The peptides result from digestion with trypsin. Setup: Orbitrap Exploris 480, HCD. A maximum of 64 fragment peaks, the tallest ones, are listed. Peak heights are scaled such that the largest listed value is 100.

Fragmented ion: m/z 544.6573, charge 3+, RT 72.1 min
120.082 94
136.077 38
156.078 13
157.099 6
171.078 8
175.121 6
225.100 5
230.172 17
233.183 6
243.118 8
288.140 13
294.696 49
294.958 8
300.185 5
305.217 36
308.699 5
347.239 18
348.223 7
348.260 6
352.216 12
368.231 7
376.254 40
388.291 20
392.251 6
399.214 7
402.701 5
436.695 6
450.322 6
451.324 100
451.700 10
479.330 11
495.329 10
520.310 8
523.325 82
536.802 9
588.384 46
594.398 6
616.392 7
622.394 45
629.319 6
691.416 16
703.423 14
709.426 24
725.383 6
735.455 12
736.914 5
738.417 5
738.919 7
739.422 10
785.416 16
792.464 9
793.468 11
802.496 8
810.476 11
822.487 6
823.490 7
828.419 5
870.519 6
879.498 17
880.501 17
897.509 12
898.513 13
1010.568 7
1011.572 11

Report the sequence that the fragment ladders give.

Neutral precursor mass: 1630.950 Da, from m/z 544.6573 at charge 3+.

Reading from the C-terminal end, the y series starts at water plus a proton (19.018):
y1 451.324: +432.306 = K(+304.21)
y2 588.384: +137.060 = H
y3 735.455: +147.071 = F
y4 822.487: +87.032 = S
y6 1010.568: +188.081 = a gap (could be G + M, or S + T, in either order)
Difference between MH+ and the last y ion: 621.39 = an unresolved gap

Start at 1.007 (a proton) and follow the b series from the N-terminus:
b1 376.254: +375.247 = A with the terminal +304.21
b2 523.325: +147.071 = F
b3 622.394: +99.069 = V
b4 709.426: +87.032 = S
b5 810.476: +101.050 = T
b6 897.509: +87.033 = S
Last b ion to whole peptide (MH+, less water): 716.44 = an unresolved gap

The matched peptide reads [TMTpro]-AFVSTSFHK[TMTpro] and has a calculated mass of 1630.933 Da.

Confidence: 99%
Peak assignments:
120.082: imm. F
294.696: y2++
305.217: whole tag
348.260: a1
368.231: y3++
376.254: b1
451.324: y1
495.329: a2
523.325: b2
588.384: y2
594.398: a3
622.394: b3
691.416: b4-H2O
709.426: b4
735.455: y3
792.464: b5-H2O
810.476: b5
822.487: y4
823.490: y4 isotope
879.498: b6-H2O
880.501: b6-H2O isotope
897.509: b6
898.513: b6 isotope
1010.568: y6